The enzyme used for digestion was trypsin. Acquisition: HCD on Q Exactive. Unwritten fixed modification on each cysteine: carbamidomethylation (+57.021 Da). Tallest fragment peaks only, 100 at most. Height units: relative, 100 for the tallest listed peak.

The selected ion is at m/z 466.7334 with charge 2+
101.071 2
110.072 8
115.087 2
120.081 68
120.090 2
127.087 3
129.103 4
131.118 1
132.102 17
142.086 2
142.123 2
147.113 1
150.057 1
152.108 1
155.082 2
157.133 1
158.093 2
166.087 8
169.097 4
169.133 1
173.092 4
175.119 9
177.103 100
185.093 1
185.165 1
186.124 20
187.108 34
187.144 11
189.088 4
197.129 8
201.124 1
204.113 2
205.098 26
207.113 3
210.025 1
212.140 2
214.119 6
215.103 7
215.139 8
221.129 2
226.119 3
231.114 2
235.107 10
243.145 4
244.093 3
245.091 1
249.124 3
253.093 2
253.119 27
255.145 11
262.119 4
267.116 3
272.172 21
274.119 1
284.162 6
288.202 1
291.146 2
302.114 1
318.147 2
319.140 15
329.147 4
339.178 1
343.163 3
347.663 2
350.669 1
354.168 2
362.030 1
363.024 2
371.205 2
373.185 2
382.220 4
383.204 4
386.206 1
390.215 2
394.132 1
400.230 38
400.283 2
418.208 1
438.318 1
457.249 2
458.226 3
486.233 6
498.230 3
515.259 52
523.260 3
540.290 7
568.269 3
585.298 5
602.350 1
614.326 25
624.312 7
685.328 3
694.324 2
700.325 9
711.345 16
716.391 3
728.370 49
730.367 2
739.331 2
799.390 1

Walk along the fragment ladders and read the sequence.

The precursor, m/z 466.7334 with charge state 2+, has neutral mass 931.452 Da.

The y ladder begins at 19.018 (water plus a proton) and is read from the C-terminus:
y1 175.119: +156.101 = R
y2 272.172: +97.053 = P
y3 400.230: +128.058 = Q
y4 515.259: +115.029 = D
y5 614.326: +99.067 = V
y6 728.370: +114.044 = N
Last y ion to MH+: 204.09 = a gap, perhaps F + G

b ions, from the N-terminus, starting at a proton (1.007):
b2 205.098: +204.091 = a gap, perhaps F + G
b3 319.140: +114.042 = N
b4 418.208: +99.068 = V

Sequence with mass gaps: (204.091 Da)NVDQPR.

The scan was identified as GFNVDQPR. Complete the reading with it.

GF accounts for the 204.091 gap (calc. 204.090).
Its calculated mass is 931.451 Da, and the precursor gives 931.452.

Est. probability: 99%
Peaks accounted for: 101.071 = Q immonium, 120.081 = F immonium, 158.093 = y1-NH3, 175.119 = y1, 177.103 = a2, 186.124 = int. NV-CO, 187.108 = int. VD-CO, 205.098 = b2, 214.119 = int. NV, 215.103 = int. VD, 226.119 = int. QP, 244.093 = int. DQ, 249.124 = y4-H2O++, 255.145 = y2-NH3, 262.119 = int. FN, 272.172 = y2, 291.146 = a3, 302.114 = b3-NH3, 319.140 = b3, 329.147 = int. NVD, 343.163 = int. VDQ, 382.220 = y3-H2O, 383.204 = y3-NH3, 390.215 = a4, 400.230 = y3, 418.208 = b4, 498.230 = y4-NH3, 515.259 = y4, 614.326 = y5, 711.345 = y6-NH3, 728.370 = y6